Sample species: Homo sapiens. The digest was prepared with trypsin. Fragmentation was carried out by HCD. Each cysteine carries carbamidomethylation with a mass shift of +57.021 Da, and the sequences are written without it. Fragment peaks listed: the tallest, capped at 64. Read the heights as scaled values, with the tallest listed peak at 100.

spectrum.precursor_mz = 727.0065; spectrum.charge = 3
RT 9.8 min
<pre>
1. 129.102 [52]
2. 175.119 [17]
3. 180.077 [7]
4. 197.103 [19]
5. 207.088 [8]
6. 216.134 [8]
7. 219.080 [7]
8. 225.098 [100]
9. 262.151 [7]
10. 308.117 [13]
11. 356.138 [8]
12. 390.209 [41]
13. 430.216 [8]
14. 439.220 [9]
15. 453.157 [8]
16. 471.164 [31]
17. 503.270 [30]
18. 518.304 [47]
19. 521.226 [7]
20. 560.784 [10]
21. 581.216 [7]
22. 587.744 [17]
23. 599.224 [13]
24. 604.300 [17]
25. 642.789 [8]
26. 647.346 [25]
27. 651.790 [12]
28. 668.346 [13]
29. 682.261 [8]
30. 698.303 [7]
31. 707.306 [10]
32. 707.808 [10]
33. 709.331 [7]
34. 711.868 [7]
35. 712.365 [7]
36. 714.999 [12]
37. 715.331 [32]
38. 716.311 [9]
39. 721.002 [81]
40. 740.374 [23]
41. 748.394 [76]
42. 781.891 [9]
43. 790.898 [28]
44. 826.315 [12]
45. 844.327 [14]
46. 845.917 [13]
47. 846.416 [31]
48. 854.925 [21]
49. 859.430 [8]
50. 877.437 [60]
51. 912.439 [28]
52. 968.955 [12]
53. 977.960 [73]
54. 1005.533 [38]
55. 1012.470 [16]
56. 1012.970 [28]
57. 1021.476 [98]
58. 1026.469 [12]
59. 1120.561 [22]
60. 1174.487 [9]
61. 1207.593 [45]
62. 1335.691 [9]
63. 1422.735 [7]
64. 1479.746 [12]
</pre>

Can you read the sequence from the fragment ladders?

With a charge of 3+, the precursor at m/z 727.0065 amounts to 2177.998 Da as a neutral molecule.

y series, C-terminal end first, starting from the mass of water plus a proton (19.018):
y1 175.119: +156.101 = R
y2 262.151: +87.032 = S
y ion 390.209: +128.058 = a gap, perhaps Q, or A + G
y ion 518.304: +128.095 = K
y ion 647.346: +129.042 = E
y ion 748.394: +101.048 = T
y ion 877.437: +129.043 = E
y ion 1005.533: +128.096 = K
y ion 1120.561: +115.028 = D
y ion 1207.593: +87.032 = S
y ion 1335.691: +128.098 = K
y ion 1479.746: +144.055 = a gap, perhaps G + S
MH+ minus the last y ion: 699.26 = an unassigned stretch

b ions, from the N-terminus, starting at a proton (1.007):
b2 225.098: +224.091 = a gap, perhaps H + S
b3 356.138: +131.040 = M
b4 471.164: +115.026 = D
b5 599.224: +128.060 = Q
b ion 844.327: +245.103 = a gap, perhaps M + N
b ion 1174.487: +330.160 = an unassigned stretch

The complement of y 1479.746 lies 101.04 from b 599.224: T

That gives {224.091}MDQT{144.055}KSDKETEK{128.058}SR; these steps do not settle the rest.

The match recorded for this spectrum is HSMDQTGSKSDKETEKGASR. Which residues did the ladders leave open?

224.091: HS, 224.091 by calculation
144.055: GS, 144.053 by calculation
128.058: GA, 128.059 by calculation
Total: 2177.997 Da calculated, 2177.998 Da from the precursor.

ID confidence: 99%
Ion assignments:
m/z 175.119: y1
m/z 262.151: y2
m/z 390.209: y4
m/z 518.304: y5
m/z 647.346: y6
m/z 748.394: y7
m/z 877.437: y8
m/z 439.220: y8(2+)
m/z 1005.533: y9
m/z 503.270: y9(2+)
m/z 1120.561: y10
m/z 560.784: y10(2+)
m/z 1207.593: y11
m/z 604.300: y11(2+)
m/z 1335.691: y12
m/z 668.346: y12(2+)
m/z 711.868: y13(2+)
m/z 1479.746: y14
m/z 740.374: y14(2+)
m/z 790.898: y15(2+)
m/z 854.925: y16(2+)
m/z 912.439: y17(2+)
m/z 977.960: y18(2+)
m/z 1021.476: y19(2+)
m/z 225.098: b2
m/z 356.138: b3
m/z 471.164: b4
m/z 599.224: b5
m/z 844.327: b8
m/z 1174.487: b11
m/z 587.744: b11(2+)
m/z 651.790: b12(2+)
m/z 716.311: b13(2+)
m/z 859.430: y8-H2O
m/z 430.216: y8-H2O(2+)
m/z 781.891: y15-H2O(2+)
m/z 845.917: y16-H2O(2+)
m/z 846.416: y16-NH3(2+)
m/z 968.955: y18-H2O(2+)
m/z 1012.470: y19-H2O(2+)
m/z 1012.970: y19-NH3(2+)
m/z 207.088: b2-H2O
m/z 453.157: b4-H2O
m/z 581.216: b5-H2O
m/z 682.261: b6-H2O
m/z 826.315: b8-H2O
m/z 521.226: b10-H2O(2+)
m/z 642.789: b12-H2O(2+)
m/z 707.306: b13-H2O(2+)
m/z 197.103: a2
m/z 721.002: parent-H2O(3+)
m/z 216.134: int SK
m/z 219.080: int SM
m/z 707.808: b13-H2O(2+) M+1
m/z 712.365: y13(2+) M+1